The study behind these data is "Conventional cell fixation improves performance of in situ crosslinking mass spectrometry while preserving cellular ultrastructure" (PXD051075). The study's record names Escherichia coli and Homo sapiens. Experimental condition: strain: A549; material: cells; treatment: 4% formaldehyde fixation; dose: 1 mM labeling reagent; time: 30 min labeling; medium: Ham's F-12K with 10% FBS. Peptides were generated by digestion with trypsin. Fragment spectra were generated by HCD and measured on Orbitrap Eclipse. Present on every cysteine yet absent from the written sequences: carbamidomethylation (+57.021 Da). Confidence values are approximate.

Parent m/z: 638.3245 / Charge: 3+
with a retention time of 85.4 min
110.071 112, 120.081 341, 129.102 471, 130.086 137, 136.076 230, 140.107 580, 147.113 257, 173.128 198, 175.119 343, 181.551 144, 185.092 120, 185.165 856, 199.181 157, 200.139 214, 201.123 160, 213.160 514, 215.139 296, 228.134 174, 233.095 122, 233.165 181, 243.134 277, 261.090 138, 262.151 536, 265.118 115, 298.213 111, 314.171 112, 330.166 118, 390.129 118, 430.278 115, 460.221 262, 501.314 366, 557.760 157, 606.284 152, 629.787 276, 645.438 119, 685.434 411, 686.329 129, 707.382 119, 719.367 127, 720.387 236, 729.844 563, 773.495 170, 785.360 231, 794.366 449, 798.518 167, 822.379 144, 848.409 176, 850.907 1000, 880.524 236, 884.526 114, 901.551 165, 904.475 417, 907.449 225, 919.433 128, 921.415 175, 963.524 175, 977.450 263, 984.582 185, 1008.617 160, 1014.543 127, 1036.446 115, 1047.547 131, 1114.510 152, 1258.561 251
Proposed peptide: VLLESIGSHEELTQDSR (prob. 99%)
Modifications: none; Chemical formula: C80H133N23O31; Precursor mass error: -1.1 ppm; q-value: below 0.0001; Measured neutral mass: 1911.952 Da; Residues whose order the peaks leave open: G7-S8, T13-D15
Marked peaks: 110.071 [Imm-H]; 173.128 [int. SI-CO]; 175.119 [y(1)]; 185.165 [a(2)]; 201.123 [int. SI]; 213.160 [b(2)]; 215.139 [int. LT]; 243.134 [int. LE]; 262.151 [y(2)]; 330.166 [int. LES]; 557.760 [y(9)(2+)]; 606.284 [y(5)]; 629.787 [y(11)(2+)]; 686.329 [y(12)(2+)]; 719.367 [y(6)]; 729.844 [y(13)(2+)]; 785.360 [y(14)-H2O(2+)]; 794.366 [y(14)(2+)]; 848.409 [y(7)]; 850.907 [y(15)(2+)]; 907.449 [y(16)(2+)]; 977.450 [y(8)]; 1047.547 [b(10)-H2O]; 1114.510 [y(9)]; 1258.561 [y(11)]